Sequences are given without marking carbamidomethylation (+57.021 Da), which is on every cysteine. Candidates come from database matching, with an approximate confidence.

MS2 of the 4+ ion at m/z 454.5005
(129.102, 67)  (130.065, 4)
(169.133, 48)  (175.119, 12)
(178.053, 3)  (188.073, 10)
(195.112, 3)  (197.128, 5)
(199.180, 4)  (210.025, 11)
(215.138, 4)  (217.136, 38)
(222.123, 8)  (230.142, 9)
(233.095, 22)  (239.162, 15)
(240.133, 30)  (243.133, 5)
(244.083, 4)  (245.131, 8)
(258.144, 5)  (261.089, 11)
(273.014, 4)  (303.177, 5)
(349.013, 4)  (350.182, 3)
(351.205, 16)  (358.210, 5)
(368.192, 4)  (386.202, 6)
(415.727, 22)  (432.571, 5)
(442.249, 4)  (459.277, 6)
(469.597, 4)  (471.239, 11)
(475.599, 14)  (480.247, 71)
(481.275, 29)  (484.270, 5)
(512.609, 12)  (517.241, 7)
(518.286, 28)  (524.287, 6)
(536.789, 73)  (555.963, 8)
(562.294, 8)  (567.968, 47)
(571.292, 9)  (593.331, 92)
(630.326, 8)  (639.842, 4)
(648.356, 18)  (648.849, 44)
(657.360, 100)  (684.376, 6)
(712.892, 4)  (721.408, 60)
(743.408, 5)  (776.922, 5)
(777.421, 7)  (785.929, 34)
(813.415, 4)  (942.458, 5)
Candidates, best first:
#1 IMEKQLLEELERQR [confident, 99%]
Molecular formula: C77H135N23O25S; Precursor error: +0.5 ppm; Explained intensity: 75%; Cleavages seen: 12 of 13; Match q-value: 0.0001; Measured neutral mass: 1813.973 Da
Fragment matches: y1 = 175.119, y2 = 303.177, y3 = 459.277, y3^2 = 230.142, y5^2 = 351.205, y6^2 = 415.727, y7^2 = 480.247, y8^2 = 536.789, y9^2 = 593.331, y10^2 = 657.360, y11^2 = 721.408, y11^3 = 481.275, y12^2 = 785.929, y12^3 = 524.287, y13^3 = 567.968, b2 = 245.131, b5 = 630.326, b6 = 743.408, y3-NH3 = 442.249, y4-NH3 = 571.292, y5-NH3 = 684.376, y6-NH3 = 813.415, y7-NH3 = 942.458, y7-H2O^2 = 471.239, y10-H2O^2 = 648.356, y10-NH3^2 = 648.849, y11-NH3^2 = 712.892, y12-H2O^2 = 776.922, y12-NH3^2 = 777.421, b8-H2O^2 = 484.270, a2 = 217.136, int. LE-CO = 215.138, int. ME-CO = 233.095, int. EK-H2O = 240.133, int. LE = 243.133, int. EK = 258.144, int. ME = 261.089, int. EKQ-H2O = 368.192, int. EKQ = 386.202, int. MEKQ = 517.241

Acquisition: Organisms in this study: Homo sapiens and Mus musculus. The peptides come from proteins digested with trypsin. Instrument: Q Exactive.